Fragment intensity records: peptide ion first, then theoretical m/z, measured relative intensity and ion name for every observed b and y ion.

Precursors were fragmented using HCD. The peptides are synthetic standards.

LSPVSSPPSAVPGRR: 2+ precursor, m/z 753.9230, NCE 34
175.119(29) y1,201.123(6) b2,298.176(5) b3,397.245(5) b4,420.246(7) y8++,
468.772(53) y9++,484.277(1) b5,485.294(19) y4,512.288(12) y10++,555.804(9) y11++,
571.309(2) b6,584.363(2) y5,653.865(100) y13++,697.381(27) y14++,742.432(2) y7,
839.485(15) y8,936.537(44) y9,1022.552(2) b11,1023.569(11) y10,1110.601(18) y11,
1209.670(4) y12,1306.723(2) y13,1332.727(6) b14

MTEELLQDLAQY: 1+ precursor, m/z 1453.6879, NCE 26
233.095(2) b2,310.140(6) y2,362.138(3) b3,381.177(3) y3,491.181(21) b4,
494.261(2) y4,604.265(58) b5,609.288(2) y5,717.349(68) b6,737.346(37) y6,
845.407(46) b7,850.430(16) y7,960.434(100) b8,963.515(5) y8,1073.518(71) b9,
1092.557(2) y9,1144.555(70) b10,1221.600(1) y10,1272.614(25) b11

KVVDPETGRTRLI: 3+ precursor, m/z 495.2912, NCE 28
132.102(1) y1,228.171(4) b2,245.186(1) y2,327.239(1) b3,358.232(1) y6++,
408.756(7) y7++,442.266(9) b4,473.277(1) y8++,491.769(1) b9++,502.335(1) y4,
521.804(100) y9++,539.319(1) b5,579.317(9) y10++,620.344(1) b11++,628.852(55) y11++,
668.361(1) b6,678.386(38) y12++

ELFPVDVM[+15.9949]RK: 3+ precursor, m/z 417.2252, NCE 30
147.113(2) y1,152.111(1) y2++,225.628(1) y3++,243.134(4) b2,275.163(5) y4++,
303.214(1) y2,332.676(5) y5++,382.210(11) y6++,430.737(100) y7++,450.249(3) y3,
487.255(1) b4,504.271(17) y8++,549.318(8) y4,664.345(30) y5,763.413(14) y6,
860.466(3) y7

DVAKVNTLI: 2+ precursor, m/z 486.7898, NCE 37
132.102(100) y1,215.103(36) b2,245.186(10) y2,286.140(7) b3,414.235(10) b4,
513.303(35) b5,627.346(25) b6,728.394(30) b7,841.478(6) b8

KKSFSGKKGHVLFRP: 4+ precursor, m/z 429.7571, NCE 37
116.071(11) y1,129.102(100) b2++,257.197(5) b2,272.172(6) y2,384.729(5) y6++,
413.240(3) y7++,419.240(42) y3,458.266(4) y12+++,477.288(10) y8++,487.277(4) y13+++,
529.975(2) y14+++,532.324(81) y4,541.335(4) y9++,543.314(4) b10++,569.846(8) y10++,
613.362(17) y11++,631.393(30) y5,635.351(5) b6,686.896(7) y12++,730.412(11) y13++,
768.452(6) y6,825.473(30) y7,953.568(16) y8

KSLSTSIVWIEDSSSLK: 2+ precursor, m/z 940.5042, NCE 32
147.113(38) y1,216.134(15) b2,260.197(24) y2,329.218(22) b3,347.229(22) y3,
416.250(17) b4,434.261(20) y4,517.298(14) b5,521.293(62) y5,558.327(6) b10++,
604.330(16) b6,636.320(35) y6,680.361(3) b12++,717.414(36) b7,765.362(55) y7,
767.393(7) b14++,816.483(43) b8,878.447(63) y8,1002.562(21) b9,1064.526(100) y9,
1115.646(18) b10,1163.594(84) y10,1244.688(7) b11,1276.678(25) y11,1359.715(5) b12,
1363.710(35) y12,1446.747(4) b13,1464.758(21) y13,1533.780(5) b14,1551.790(30) y14,
1664.874(8) y15,1733.896(5) b16,1751.906(14) y16

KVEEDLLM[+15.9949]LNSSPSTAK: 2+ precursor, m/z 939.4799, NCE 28
147.113(24) y1,218.150(13) y2,228.171(13) b2,319.198(19) y3,357.213(12) b3,
486.256(17) b4,503.282(100) y5,590.314(24) y6,601.283(40) b5,677.346(41) y7,
714.367(34) b6,791.389(59) y8,827.451(53) b7,866.427(9) b16++,875.432(14) y16++,
904.473(43) y9,974.486(16) b8,1051.509(55) y10,1087.570(28) b9,1164.593(39) y11,
1201.613(23) b10,1277.677(29) y12,1288.645(15) b11,1375.677(26) b12,1392.704(23) y13,
1521.746(20) y14,1749.858(12) y16

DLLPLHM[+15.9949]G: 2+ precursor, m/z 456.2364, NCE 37
223.075(21) y2,229.118(91) b2,285.639(21) y5++,342.202(1) b3,360.134(100) y3,
473.218(17) y4,570.270(60) y5,683.354(8) y6

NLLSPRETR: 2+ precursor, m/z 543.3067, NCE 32
175.119(21) y1,228.134(34) b2,276.167(100) y2,329.685(8) y5++,341.218(15) b3,
373.201(6) y6++,405.209(3) y3,428.250(3) b4,429.743(9) y7++,486.285(6) y8++,
561.310(1) y4,658.363(7) y5,681.404(6) b6,745.395(11) y6,810.447(65) b7,
858.479(10) y7,911.495(10) b8

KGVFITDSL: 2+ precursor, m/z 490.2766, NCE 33
132.102(100) y1,186.124(4) b2,219.134(91) y2,273.176(1) b5++,285.192(25) b3,
323.700(2) b6++,334.161(4) y3,424.729(2) b8++,432.261(43) b4,435.209(5) y4,
545.345(57) b5,548.293(2) y5,646.392(18) b6,761.419(45) b7,848.451(23) b8

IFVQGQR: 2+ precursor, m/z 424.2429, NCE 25
175.119(2) y1,244.632(1) y4++,261.160(43) b2,294.167(8) y5++,303.178(1) y2,
360.199(19) y3,360.228(4) b3,367.701(5) y6++,488.258(40) y4,545.308(1) b5,
587.326(100) y5,734.394(31) y6